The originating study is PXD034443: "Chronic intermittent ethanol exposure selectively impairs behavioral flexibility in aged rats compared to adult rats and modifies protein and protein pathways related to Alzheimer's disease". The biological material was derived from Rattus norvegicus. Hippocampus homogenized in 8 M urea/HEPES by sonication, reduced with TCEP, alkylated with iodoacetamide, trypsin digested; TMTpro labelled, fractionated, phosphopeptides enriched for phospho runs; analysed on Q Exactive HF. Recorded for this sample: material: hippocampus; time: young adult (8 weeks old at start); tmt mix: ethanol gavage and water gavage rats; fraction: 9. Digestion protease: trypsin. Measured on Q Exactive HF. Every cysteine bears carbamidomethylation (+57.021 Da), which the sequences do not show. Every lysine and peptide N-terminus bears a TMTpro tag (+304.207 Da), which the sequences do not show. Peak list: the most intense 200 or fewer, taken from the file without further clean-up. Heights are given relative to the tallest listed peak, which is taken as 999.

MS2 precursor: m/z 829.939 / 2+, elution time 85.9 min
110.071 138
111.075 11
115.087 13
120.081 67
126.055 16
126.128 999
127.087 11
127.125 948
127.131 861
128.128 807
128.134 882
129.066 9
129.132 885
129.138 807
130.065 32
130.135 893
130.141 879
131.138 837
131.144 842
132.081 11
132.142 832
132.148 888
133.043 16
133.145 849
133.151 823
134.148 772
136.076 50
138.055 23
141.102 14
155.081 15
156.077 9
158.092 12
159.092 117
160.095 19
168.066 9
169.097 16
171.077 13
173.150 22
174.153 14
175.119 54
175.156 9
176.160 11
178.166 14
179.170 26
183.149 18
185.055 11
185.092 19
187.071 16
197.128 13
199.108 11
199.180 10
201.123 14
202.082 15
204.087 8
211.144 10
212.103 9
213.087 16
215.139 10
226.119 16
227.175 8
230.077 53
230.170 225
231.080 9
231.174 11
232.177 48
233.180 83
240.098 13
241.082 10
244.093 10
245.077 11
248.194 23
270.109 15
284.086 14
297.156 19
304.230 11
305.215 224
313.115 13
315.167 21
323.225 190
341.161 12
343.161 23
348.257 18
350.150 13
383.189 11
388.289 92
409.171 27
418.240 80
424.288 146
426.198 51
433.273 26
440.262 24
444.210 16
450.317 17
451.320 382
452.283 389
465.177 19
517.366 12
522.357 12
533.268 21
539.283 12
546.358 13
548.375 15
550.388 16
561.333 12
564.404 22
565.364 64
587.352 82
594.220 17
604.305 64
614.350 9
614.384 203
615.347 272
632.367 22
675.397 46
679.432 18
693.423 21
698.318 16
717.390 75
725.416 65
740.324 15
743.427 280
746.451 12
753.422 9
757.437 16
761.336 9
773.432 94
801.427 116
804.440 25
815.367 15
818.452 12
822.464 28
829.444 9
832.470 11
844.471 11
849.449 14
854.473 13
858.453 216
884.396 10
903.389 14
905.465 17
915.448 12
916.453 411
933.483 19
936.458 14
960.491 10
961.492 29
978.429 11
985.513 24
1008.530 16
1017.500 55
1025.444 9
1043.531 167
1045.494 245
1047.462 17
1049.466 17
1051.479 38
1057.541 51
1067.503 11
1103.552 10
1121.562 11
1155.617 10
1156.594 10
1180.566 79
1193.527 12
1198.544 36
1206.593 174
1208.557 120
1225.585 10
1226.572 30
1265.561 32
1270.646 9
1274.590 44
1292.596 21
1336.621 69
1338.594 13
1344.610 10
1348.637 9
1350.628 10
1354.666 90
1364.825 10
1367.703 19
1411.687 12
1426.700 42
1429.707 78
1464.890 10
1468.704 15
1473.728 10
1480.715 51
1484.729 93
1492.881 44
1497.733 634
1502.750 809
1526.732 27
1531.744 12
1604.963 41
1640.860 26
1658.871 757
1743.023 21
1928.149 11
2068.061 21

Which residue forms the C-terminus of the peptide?
K, lysine.

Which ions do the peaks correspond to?
451.32 is y1; 614.38 is y2; 743.43 is y3; 858.45 is y4; 604.31 is y6^2+; 452.28 is b1; 615.35 is b2; 801.43 is b3; 916.45 is b4; 1045.49 is b5; 1208.56 is b6; 725.42 is y3-H2O; 424.29 is a1; 587.35 is a2; 773.43 is a3; 1017.50 is a5; 1180.57 is a6; 1658.87 is p; 465.18 is internal YWD; 594.22 is internal YWDE; 120.08 is imm F; 136.08 is imm Y; 159.09 is imm W; 305.22 is tag ion; 126.13 is reporter; 127.13 is reporter; 127.13 is reporter; 128.13 is reporter; 128.13 is reporter; 129.13 is reporter; 129.14 is reporter; 130.14 is reporter; 130.14 is reporter; 131.14 is reporter; 131.14 is reporter; 132.14 is reporter; 132.15 is reporter; 133.15 is reporter; 133.15 is reporter; 134.15 is reporter; 160.10 is imm W 13C

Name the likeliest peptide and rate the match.
FYWDEYK
Confidence: 99%
Not ruled out: none found
Probable co-eluting peptide: QLEEETSPDGIMTEALPPAR (3+, m/z 830.09): 175.12 is y1; 440.26 is y4; 546.36 is b2; 675.40 is b3; 753.42 is y7; 804.44 is b4; 854.47 is y8; 933.48 is b5; 985.51 is y9; 1121.56 is b7; 1155.62 is y11; 1270.65 is y12; 1367.70 is y13